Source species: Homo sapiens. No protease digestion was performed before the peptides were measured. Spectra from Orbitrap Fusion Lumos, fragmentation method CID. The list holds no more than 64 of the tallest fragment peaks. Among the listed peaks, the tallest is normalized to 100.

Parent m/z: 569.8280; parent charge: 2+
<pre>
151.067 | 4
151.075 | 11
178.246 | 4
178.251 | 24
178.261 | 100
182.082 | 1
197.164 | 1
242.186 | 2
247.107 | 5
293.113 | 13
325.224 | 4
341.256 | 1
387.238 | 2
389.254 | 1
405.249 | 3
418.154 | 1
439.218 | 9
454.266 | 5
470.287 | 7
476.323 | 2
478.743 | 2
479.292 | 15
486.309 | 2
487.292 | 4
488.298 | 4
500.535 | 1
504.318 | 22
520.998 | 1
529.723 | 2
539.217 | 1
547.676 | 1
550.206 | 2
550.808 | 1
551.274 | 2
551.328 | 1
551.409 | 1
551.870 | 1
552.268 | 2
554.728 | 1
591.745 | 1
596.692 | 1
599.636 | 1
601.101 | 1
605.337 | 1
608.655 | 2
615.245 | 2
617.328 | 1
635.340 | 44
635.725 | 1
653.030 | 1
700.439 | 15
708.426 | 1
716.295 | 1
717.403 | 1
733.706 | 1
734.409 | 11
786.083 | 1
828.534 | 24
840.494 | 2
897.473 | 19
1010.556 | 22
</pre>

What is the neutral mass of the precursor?
Neutral mass: 1137.641 Da; formula: (m/z − 1.00728) × 2.

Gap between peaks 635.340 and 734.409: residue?
Gap 99.069: valine (V), residue mass 99.068.

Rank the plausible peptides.
- KLYVPVKEY - confident

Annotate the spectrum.
182.082 y1, 439.218 y3, 635.340 y5, 734.409 y6, 897.473 y7, 1010.556 y8, 242.186 b2, 405.249 b3, 504.318 b4, 700.439 b6, 828.534 b7, 479.292 b8²⁺, 293.113 y2-H2O, 617.328 y5-H2O, 387.238 b3-H2O, 486.309 b4-H2O, 487.292 b4-NH3, 470.287 b8-H2O²⁺, 476.323 a4, 325.224 internal PVK, 454.266 internal PVKE

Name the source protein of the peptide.
KH domain-containing RNA-binding protein QKI (QKI, Q96PU8), residues 85 to 93.